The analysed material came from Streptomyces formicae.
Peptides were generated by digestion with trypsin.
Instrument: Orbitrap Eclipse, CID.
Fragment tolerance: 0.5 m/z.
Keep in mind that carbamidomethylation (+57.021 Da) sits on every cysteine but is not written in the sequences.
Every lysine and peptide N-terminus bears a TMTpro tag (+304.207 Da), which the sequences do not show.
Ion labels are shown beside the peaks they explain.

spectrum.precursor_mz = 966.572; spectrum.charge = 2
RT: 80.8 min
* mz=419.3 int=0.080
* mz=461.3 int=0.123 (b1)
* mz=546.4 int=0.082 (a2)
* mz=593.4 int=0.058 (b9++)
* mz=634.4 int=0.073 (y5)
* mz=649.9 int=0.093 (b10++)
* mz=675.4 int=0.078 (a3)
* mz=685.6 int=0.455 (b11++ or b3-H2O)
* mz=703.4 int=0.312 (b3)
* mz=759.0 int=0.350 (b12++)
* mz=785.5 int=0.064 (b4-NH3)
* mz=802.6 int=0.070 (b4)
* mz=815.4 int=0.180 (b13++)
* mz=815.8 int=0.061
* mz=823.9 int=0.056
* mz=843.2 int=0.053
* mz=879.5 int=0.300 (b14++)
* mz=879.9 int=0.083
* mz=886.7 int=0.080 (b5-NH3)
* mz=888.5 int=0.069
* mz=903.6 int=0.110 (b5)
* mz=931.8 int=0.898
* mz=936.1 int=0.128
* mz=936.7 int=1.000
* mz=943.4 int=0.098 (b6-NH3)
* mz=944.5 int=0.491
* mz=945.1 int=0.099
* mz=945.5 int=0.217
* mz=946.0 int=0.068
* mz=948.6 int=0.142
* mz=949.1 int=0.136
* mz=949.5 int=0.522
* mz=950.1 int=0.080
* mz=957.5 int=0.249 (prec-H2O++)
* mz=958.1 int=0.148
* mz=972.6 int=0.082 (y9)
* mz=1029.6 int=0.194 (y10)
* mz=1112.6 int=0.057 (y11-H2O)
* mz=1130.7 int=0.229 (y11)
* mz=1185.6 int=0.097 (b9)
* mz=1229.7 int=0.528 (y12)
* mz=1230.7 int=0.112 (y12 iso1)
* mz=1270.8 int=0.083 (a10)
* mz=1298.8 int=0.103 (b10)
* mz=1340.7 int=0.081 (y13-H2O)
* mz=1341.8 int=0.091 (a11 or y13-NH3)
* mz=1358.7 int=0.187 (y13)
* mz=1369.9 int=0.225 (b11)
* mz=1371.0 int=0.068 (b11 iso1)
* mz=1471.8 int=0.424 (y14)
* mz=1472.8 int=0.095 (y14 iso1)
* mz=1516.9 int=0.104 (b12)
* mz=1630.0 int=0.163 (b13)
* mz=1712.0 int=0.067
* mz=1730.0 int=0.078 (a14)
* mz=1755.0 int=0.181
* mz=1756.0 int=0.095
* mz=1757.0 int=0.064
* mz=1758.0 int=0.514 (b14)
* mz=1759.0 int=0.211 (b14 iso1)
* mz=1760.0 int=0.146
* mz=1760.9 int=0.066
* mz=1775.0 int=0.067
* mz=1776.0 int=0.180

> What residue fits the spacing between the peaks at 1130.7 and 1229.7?
Between the peaks lies a gap of 99.0, matching valine (V), for which the residue mass is 99.1.

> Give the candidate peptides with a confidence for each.
- RLEVTGPGALAFLQR | 0.99

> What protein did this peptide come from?
Dimethylglycine oxidase (KY5_1140, A0A291Q3R3), residues 509 to 523.

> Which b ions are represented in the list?
b1, b3, b4, b5, b9, b10, b11, b12, b13 and b14.

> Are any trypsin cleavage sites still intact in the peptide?
It contains 1, located after R1.